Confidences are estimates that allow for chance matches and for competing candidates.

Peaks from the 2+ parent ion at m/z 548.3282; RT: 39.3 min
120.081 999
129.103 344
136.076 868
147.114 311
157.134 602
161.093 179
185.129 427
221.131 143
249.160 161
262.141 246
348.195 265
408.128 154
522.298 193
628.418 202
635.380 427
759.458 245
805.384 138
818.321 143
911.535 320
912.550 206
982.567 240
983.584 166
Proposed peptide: IAYLIFLDK (0.99)
Formula: C55H86N10O13; Monoisotopic mass: 1094.6376 Da; Precursor error: +3.9 ppm; Matched intensity: 75%; Bonds covered: 7 of 8; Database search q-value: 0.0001; Stretches of unproven order: F6-L7
Assignments:
immonium F: 120.08
immonium Y: 136.08
a2: 157.13
y5: 635.38
b2: 185.13
y1-H2O: 129.10
y7: 911.54
y1: 147.11
b3: 348.20
y2: 262.14
y8: 982.57
y4: 522.30

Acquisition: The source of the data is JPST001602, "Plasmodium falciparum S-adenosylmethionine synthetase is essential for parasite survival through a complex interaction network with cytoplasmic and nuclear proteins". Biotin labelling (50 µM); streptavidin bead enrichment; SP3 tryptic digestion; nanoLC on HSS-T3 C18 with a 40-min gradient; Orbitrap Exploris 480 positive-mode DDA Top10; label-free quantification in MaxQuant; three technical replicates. Conditions of this sample: organism: Plasmodium falciparum; strain: NF54; extract: streptavidin pull-down of biotinylated proteins; method: nanoLC-MS/MS Orbitrap Exploris 480 DDA positive mode. Enzymatic digestion was performed using trypsin. Fragment ions were generated by HCD.